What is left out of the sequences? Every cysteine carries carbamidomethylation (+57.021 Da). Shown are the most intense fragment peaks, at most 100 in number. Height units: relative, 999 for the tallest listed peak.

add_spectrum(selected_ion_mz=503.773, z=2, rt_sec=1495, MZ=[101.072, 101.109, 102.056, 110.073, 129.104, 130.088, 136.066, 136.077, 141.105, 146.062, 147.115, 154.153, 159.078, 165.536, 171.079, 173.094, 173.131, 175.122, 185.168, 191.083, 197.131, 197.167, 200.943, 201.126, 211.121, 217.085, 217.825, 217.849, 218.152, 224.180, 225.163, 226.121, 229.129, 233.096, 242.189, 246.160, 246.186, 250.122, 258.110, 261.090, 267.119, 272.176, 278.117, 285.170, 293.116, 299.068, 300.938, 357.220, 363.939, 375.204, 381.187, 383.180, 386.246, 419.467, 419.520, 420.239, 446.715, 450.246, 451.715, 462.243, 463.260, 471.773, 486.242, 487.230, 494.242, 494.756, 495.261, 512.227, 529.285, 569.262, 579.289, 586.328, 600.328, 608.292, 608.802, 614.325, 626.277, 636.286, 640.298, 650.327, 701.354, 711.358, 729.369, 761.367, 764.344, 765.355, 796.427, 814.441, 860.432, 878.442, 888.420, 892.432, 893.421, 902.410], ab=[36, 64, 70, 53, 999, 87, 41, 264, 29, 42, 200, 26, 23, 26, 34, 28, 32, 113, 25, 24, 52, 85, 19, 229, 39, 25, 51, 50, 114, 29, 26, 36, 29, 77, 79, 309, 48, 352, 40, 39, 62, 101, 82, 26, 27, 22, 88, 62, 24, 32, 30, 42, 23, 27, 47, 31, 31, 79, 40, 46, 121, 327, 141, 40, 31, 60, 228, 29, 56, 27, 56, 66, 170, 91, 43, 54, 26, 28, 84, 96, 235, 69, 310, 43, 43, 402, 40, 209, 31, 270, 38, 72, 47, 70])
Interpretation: KLDAEGM[Oxidation]VK
Reliability: 99%
Formula: C42H75N11O15S
Monoisotopic mass: 1005.5165 Da
Explained intensity: 46%
Backbone bonds with an ion: 8 of 8
Protein match: Enolase (eno, A0A2R7ZY60)
Precursor neutral mass: 1005.531 Da
Order not fixed by the main ion series: none
Peak annotations:
101.11	a1
102.06	imm. E
129.10	y1-H2O
130.09	y1-NH3
147.12	y1
224.18	b2-H2O
225.16	b2-NH3
242.19	b2
246.19	y2
258.11	internal AEG
357.22	b3
381.19	b7 2+
383.18	y7 2+
386.25	y4-CH4SO
450.25	y4
471.77	prec-CH4SO 2+
495.26	prec-NH3 2+
579.29	y5
586.33	a6
614.33	b6
650.33	y6
701.35	y7-CH4SO
761.37	b7
765.36	y7
796.43	b8-CH4SO
814.44	y8-CH4SO
860.43	b8
878.44	y8

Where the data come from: Conditions of this sample: material: bacterial cells; medium: meat simulation medium; time: exponential growth phase. The proteins underwent trypsin digestion. The measurements used Q Exactive HF-X as the mass spectrometer and HCD for fragmentation.